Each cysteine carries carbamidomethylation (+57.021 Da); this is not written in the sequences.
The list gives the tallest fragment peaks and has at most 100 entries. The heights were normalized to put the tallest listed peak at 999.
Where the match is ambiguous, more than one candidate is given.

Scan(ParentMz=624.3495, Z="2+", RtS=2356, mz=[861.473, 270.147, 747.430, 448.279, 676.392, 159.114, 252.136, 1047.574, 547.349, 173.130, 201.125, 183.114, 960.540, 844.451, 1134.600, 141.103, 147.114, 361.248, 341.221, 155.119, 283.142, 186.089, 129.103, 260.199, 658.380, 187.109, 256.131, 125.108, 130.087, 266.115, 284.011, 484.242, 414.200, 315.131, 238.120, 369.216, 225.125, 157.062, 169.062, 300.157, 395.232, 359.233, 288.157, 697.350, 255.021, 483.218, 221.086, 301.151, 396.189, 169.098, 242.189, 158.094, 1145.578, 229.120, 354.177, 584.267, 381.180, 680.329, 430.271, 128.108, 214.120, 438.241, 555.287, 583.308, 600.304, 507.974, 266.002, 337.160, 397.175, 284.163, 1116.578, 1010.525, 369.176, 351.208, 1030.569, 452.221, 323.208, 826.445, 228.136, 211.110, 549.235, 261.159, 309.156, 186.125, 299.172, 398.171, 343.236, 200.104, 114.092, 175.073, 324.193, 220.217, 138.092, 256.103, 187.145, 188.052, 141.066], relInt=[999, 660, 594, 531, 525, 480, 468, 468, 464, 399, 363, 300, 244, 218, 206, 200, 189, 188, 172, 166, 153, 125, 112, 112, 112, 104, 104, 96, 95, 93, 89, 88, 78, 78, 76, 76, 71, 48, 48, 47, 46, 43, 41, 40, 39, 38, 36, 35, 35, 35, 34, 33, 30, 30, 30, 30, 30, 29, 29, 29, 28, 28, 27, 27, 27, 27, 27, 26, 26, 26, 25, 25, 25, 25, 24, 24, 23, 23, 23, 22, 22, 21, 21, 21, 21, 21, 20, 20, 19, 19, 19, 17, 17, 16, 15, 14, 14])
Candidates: {"LSSVNAEVSTLK": "99%"}
Chemical formula: C53H94N14O20; Theoretical neutral mass: 1246.6769 Da; Precursor error: +6.1 ppm; Explained intensity: 76%; Protein match: Adhesion G protein-coupled receptor E1 (ADGRE1, Q14246); Location: 780-791; Neutral mass: 1246.684 Da; Order not fixed by the main ion series: none
Fragment matches:
mz,ion
147.11,y(1)+ +K
260.20,y(2)+ +L
361.25,y(3)+ +T
448.28,y(4)+ +S
547.35,y(5)+ +V
676.39,y(6)+ +E
747.43,y(7)+ +A
861.47,y(8)+ +N
960.54,y(9)+ +V
1047.57,y(10)+ +S
1134.60,y(11)+ +S
201.13,b(2)+ +LS
288.16,b(3)+ +S
129.10,y(1)-H2O+
130.09,y(1)-NH3+
242.19,y(2)-H2O+
343.24,y(3)-H2O+
430.27,y(4)-H2O+
658.38,y(6)-H2O+
844.45,y(8)-NH3+
183.11,b(2)-H2O+
270.15,b(3)-H2O+
369.22,b(4)-H2O+
484.24,b(5)-NH3+
555.29,b(6)-NH3+
173.13,a(2)+
157.06,internal SS-H2O
158.09,internal NA-CO
159.11,internal SV-CO
169.10,internal SV-H2O
175.07,internal SS
186.09,internal NA
186.13,internal VN-CO
187.11,internal SV
211.11,internal EV-H2O
214.12,internal VN
229.12,internal EV
283.14,internal SVN-H2O
300.16,internal AEV
301.15,internal SVN
315.13,internal NAE
414.20,internal VNAE

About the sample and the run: Biological source: Homo sapiens. The protease here was trypsin. MS/MS fragmentation: HCD.